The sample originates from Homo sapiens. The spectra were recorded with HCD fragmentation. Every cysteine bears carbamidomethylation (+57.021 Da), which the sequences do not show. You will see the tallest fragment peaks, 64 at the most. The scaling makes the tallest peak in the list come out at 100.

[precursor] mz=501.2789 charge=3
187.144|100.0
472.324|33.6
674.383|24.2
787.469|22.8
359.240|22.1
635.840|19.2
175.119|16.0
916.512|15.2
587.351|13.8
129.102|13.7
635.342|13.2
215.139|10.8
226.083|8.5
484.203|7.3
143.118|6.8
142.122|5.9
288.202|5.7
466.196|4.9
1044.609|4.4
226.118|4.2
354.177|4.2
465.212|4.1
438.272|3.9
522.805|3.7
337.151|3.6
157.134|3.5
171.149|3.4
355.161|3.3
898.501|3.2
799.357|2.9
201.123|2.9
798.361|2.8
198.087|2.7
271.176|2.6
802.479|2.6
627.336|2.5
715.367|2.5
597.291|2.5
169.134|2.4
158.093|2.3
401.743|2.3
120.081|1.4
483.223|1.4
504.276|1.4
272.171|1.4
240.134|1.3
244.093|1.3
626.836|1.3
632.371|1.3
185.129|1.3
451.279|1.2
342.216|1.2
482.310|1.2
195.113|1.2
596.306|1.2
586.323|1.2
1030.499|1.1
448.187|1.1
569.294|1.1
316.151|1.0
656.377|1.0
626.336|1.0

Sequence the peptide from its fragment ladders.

Precursor m/z 501.2789 at 3+ works out to 1500.815 Da neutral mass.

From the C-terminus, the y series, with water plus one proton (19.018) as its origin:
y1 175.119: +156.101 = R
y2 288.202: +113.083 = L/I
y3 359.240: +71.038 = A
y4 472.324: +113.084 = L/I
y5 587.351: +115.027 = D
y6 674.383: +87.032 = S
y7 787.469: +113.086 = L/I
y8 916.512: +129.043 = E
y9 1044.609: +128.097 = K
How far from the last y ion to MH+? 457.21 = residues left unassigned

b ladder (N-terminus first), start = proton (1.007):
b ion 586.323: +585.316 = residues left unassigned
b ion 715.367: +129.044 = E
b ion 1030.499: +315.132 = tentatively E + W, order unknown

Partial sequence: <457.21>KELSDLALR. I and L are not distinguished.

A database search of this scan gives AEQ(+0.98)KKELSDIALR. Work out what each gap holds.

The gap of 457.21 is AEQ(+0.98)K, calculated 457.217.
Its calculated mass is 1500.815 Da, and the precursor gives 1500.815.

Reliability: 0.99
Annotation: 472.324 y4, 674.383 y6, 787.469 y7, 359.240 y3, 175.119 y1, 916.512 y8, 587.351 y5, 288.202 y2, 1044.609 y9, 522.805 y9(2+), 157.134 internal IA-CO, 898.501 y8-H2O, 201.123 internal LS, 271.176 y2-NH3, 715.367 b6, 158.093 y1-NH3, 185.129 internal IA, 342.216 y3-NH3, 586.323 b5, 1030.499 b9, 569.294 b5-NH3, 316.151 internal LSD, 656.377 y6-H2O